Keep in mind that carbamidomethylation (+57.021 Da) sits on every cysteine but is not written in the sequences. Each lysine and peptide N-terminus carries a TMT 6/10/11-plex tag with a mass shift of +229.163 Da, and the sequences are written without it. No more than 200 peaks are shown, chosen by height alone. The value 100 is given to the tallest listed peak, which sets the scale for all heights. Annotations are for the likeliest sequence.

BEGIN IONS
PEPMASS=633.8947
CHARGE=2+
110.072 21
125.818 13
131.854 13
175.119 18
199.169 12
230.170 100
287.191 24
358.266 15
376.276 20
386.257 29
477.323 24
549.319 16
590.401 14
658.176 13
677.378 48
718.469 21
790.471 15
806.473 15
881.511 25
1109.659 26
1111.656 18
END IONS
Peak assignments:
  376.276 y1 +K
  477.323 y2 +T
  590.401 y3 +L
  718.469 y5 +GA
  881.511 y6 +Y
  287.191 b1 +G
  386.257 b2 +V
  549.319 b3 +Y
  677.378 b5 +GA
  790.471 b6 +L
  358.266 a2
  230.170 cleaved tag
Proposed peptides:
#1 GVYGALTK, probability 99%
Modifications: only the fixed ones
Explained intensity: 70%
Bond coverage: 6 of 7
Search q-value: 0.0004
Precursor neutral mass: 1265.775 Da
Cleavage: one end was not made by the enzyme

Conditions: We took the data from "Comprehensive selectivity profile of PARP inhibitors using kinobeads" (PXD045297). Species of origin: Homo sapiens. Conditions of this sample: material: lysate mix of HEK293, K-562, HepG2 cells and placenta; method: kinobeads pull-down, TMT labelled. Proteolytic enzyme: trypsin.